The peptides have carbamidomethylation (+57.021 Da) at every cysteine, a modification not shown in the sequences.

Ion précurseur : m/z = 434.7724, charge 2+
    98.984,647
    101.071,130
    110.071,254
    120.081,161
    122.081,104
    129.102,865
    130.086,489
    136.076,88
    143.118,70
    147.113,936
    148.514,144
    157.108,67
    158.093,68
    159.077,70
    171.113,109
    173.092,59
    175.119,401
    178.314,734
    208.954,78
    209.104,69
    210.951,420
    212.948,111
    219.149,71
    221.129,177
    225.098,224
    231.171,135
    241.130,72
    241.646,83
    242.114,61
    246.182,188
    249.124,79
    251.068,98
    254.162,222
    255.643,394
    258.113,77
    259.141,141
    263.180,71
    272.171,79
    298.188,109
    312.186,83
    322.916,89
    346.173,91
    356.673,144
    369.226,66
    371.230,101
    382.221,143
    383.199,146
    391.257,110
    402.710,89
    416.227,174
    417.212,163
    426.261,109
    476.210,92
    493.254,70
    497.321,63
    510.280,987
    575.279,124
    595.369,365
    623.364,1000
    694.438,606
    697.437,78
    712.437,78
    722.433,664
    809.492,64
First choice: RPQQLVK (0.99)
Modified residues: none | Mass error: +1.4 ppm | Bond coverage: 6 of 6 | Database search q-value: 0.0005 | Order not fixed by the main ion series: none
Fragment matches: b5 623.36 | b4 510.28 | y1 147.11 | y1-H2O 129.10 | b6 722.43 | a6 694.44 | y1-NH3 130.09 | b4++ 255.64 | a5 595.37 | b2 254.16 | y2 246.18 | b3 382.22 | imm. Q 101.07 | parent-NH3++ 426.26 | b5++ 312.19 | y6 712.44 | b4-NH3 493.25

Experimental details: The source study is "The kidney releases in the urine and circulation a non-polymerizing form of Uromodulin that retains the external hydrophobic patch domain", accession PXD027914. This one is from Homo sapiens. Recorded for this sample: method: Orbitrap Fusion Lumos, trypsin digest, EThcD. Enzyme: trypsin. Tandem mass spectra were obtained by HCD.